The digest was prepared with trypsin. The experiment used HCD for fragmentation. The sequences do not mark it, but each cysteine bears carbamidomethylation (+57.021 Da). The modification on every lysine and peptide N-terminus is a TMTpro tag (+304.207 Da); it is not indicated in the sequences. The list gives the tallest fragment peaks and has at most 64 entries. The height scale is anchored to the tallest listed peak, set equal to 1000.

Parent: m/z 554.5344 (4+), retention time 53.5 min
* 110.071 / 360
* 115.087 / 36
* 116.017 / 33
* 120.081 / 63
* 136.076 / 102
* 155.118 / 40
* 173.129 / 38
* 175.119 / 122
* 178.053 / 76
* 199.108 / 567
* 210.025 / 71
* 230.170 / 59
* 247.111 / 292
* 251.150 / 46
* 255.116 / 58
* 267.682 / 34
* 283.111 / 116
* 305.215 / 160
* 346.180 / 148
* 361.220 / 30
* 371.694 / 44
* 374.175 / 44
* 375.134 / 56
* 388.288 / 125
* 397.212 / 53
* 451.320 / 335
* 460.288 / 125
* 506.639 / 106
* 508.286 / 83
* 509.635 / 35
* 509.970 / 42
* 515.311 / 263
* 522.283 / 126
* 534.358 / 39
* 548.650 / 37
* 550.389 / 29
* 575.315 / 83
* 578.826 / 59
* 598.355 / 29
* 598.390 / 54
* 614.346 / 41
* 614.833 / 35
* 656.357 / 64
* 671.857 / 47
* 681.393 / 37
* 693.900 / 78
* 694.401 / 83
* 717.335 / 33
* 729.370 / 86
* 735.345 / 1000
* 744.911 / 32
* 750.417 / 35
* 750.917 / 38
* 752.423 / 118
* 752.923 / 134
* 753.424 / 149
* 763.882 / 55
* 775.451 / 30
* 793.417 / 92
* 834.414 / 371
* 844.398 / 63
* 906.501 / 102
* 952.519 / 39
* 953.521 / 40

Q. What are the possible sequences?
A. YSTHLHLADDCM[+15.9949]K, probability 99%

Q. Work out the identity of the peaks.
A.
* 110.071 = imm H
* 136.076 = imm Y
* 305.215 = whole tag
* 397.212 = b4^2
* 451.320 = y1
* 522.283 = b6^2
* 534.358 = y2-CH4SO
* 578.826 = b7^2
* 598.355 = y2
* 614.346 = b8^2
* 656.357 = b3
* 671.857 = b9^2
* 729.370 = b10^2
* 793.417 = b4
* 906.501 = b5

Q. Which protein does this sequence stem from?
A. Syntaxin-binding protein 2 (Stxbp2, Q64324, Mus musculus), residues 343 to 355.

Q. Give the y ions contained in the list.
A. y1 and y2.

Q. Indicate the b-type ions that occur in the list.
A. b3, b4, b5, b6, b7, b8, b9 and b10.

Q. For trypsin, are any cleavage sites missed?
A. No.